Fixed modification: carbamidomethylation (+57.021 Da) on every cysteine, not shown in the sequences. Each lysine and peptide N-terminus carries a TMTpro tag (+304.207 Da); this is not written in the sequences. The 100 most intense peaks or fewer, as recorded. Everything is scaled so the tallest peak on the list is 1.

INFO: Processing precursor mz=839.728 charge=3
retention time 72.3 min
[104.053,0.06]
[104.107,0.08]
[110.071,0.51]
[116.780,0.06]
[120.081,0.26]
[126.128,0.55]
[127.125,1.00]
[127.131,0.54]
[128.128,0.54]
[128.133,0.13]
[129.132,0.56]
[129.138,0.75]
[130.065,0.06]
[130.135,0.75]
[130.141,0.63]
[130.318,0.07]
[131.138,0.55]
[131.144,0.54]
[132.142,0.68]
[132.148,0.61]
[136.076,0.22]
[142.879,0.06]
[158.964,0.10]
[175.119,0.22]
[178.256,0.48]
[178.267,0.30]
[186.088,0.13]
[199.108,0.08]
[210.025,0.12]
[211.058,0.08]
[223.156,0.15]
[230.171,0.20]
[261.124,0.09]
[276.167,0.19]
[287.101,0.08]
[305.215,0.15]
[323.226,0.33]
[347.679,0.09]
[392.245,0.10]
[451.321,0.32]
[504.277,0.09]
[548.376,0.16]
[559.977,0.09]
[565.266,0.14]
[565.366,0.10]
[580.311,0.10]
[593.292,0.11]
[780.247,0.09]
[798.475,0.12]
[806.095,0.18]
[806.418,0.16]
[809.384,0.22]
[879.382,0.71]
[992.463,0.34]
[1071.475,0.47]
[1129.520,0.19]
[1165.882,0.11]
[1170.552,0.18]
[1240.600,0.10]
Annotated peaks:
127.125: tag reporter
129.138: tag reporter
130.135: tag reporter
879.382: y8
132.142: tag reporter
130.141: tag reporter
132.148: tag reporter
129.132: tag reporter
131.138: tag reporter
126.128: tag reporter
128.128: tag reporter
127.131: tag reporter
131.144: tag reporter
110.071: immonium H
1071.475: b7
992.463: y9
120.081: immonium F
175.119: y1
809.384: b5
1129.520: y10
276.167: y2
1170.552: b8
305.215: intact tag
565.266: y10++
128.133: tag reporter
593.292: y5
392.245: b1
580.311: b3
287.101: int(GND)
104.053: immonium M
Best hit: SMGNDFDVFAHIGNDTSETR
Conf.: very high
Modifications: only the fixed ones
Chemical formula: C100[13C]7H162N28[15N]2O38S
Monoisotopic mass: 2516.1563 Da
Intensity explained: 74%
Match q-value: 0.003
Protein match: Protein-glutamine gamma-glutamyltransferase 2 (Tgm2, P21981)
Neutral mass: 2516.162 Da
Cleavage: one end was not made by the enzyme
Order not shown by the fragments: M2-G3, N4-D5, F6-D7, F9-A10, G13-D15, T16-E18

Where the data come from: Sample species: Mus musculus. Digest: trypsin. Note that the data were acquired on Orbitrap Fusion Lumos with HCD fragmentation.